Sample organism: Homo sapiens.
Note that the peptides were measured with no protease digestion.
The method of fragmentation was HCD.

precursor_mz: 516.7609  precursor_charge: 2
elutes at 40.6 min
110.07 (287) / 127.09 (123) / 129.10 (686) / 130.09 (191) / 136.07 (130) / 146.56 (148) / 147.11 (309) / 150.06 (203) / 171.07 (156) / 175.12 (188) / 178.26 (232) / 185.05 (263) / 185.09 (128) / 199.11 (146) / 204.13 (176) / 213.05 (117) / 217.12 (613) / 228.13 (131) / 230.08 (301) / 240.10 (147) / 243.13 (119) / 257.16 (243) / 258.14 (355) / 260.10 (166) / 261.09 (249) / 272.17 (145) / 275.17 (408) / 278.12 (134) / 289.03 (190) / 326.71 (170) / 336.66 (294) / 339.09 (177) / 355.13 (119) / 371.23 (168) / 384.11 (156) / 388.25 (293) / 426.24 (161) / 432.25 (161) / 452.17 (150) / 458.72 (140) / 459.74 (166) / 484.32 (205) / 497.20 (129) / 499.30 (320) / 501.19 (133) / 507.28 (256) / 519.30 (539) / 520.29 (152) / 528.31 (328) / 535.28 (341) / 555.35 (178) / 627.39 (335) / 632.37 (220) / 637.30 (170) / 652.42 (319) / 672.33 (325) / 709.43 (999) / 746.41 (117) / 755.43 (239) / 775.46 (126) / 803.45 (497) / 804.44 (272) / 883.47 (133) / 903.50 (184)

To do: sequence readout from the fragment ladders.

The precursor ion (m/z 516.7609, charge 2+) has a neutral mass of 1031.507 Da.

y ladder, read from the C-terminal end, beginning with water plus a proton (19.018):
y1 147.11: +128.09 = K
y2 275.17: +128.06 = Q
y3 388.25: +113.08 = L/I
y4 519.30: +131.05 = M
y5 632.37: +113.07 = L/I
y6 746.41: +114.04 = N
y7 803.45: +57.04 = G
From the last y ion to the intact peptide (MH+): 229.06 = a gap that could be D + N

Reading, N- to C-terminus: <229.06>GNLMLQK (unresolved stretches are given as masses). Mass does not tell L from I, so L stands for either.

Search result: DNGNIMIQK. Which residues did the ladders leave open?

DN weighs 229.070, for the gap of 229.06.
Total: 1031.507 Da calculated, 1031.507 Da from the precursor.

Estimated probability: 0.99
Peak annotations: 129.10 [y1-H2O], 130.09 [y1-NH3], 147.11 [y1], 213.05 [b2-NH3], 230.08 [b2], 257.16 [y2-H2O], 258.14 [y2-NH3], 275.17 [y2], 371.23 [y3-NH3], 384.11 [b4-NH3], 388.25 [y3], 497.20 [b5-NH3], 519.30 [y4], 632.37 [y5], 746.41 [y6], 803.45 [y7]